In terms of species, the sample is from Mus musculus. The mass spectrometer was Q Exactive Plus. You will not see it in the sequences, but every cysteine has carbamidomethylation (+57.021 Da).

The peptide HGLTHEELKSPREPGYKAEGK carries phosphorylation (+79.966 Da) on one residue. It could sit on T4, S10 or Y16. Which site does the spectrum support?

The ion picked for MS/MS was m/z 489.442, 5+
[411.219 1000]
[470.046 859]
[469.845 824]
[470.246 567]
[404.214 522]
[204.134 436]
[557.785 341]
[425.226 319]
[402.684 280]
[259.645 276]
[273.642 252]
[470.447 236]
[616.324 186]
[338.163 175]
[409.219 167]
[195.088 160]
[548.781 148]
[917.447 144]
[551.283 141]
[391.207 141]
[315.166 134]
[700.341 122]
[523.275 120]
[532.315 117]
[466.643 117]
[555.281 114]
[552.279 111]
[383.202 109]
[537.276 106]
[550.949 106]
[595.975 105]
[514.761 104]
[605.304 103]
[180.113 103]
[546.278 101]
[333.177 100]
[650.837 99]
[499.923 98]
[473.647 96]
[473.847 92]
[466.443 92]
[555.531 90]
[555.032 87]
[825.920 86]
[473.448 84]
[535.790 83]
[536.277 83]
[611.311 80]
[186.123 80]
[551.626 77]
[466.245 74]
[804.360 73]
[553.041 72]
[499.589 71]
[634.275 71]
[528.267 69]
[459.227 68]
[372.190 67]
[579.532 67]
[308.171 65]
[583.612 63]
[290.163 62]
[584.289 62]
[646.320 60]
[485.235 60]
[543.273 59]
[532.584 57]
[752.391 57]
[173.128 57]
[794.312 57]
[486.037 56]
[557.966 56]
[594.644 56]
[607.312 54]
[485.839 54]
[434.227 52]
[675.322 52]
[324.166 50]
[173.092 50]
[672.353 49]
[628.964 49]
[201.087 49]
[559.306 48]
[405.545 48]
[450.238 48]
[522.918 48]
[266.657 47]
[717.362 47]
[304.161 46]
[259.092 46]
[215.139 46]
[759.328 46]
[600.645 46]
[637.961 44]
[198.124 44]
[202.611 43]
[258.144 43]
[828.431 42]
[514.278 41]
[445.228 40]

Assigned site S10: HGLTHEELKS(ph)PREPGYKAEGK. Agreement with b5++ at 273.642, b6++ at 338.163 and b7++ at 402.684 is found for S10 but not for T4. Checked against y11+++ at 411.219, y8++ at 425.226 and y11++ at 616.324: S10 fits, no fit for Y16.

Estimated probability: 0.99
Peak assignments: 173.092 -> internal AE-CO, 186.123 -> y2-H2O+, 195.088 -> b2+, 201.087 -> internal AE, 202.611 -> y4++, 204.134 -> y2+, 215.139 -> internal LT, 258.144 -> y5-NH3++, 259.092 -> internal EE, 266.657 -> y5++, 273.642 -> b5++, 290.163 -> b3-H2O+, 308.171 -> b3+, 315.166 -> y3-H2O+, 333.177 -> y3+, 338.163 -> b6++, 383.202 -> internal PRE, 391.207 -> b4-H2O+, 402.684 -> b7++, 404.214 -> y4+, 409.219 -> b4+, 411.219 -> y11+++, 425.226 -> y8++, 459.227 -> b8++, 469.845 -> parent-H3PO4^5, 470.046 -> parent-H3PO4^5 iso1, 470.246 -> parent-H3PO4^5 iso2, 470.447 -> parent-H3PO4^5 iso3, 485.839 -> parent-H2O^5, 486.037 -> parent-NH3^5, 514.761 -> b9-NH3++, 523.275 -> b9++, 528.267 -> b5-H2O+, 537.276 -> internal PREPG, 546.278 -> b5+, 557.785 -> b10-H3PO4++, 583.612 -> b15+++, 616.324 -> y11++, 637.961 -> b16+++, 646.320 -> internal PGYKAE, 650.837 -> y12-H3PO4++, 675.322 -> b6+, 700.341 -> internal PREPGY, 752.391 -> y7+, 804.360 -> b7+, 825.920 -> b15-H3PO4++, 917.447 -> b8+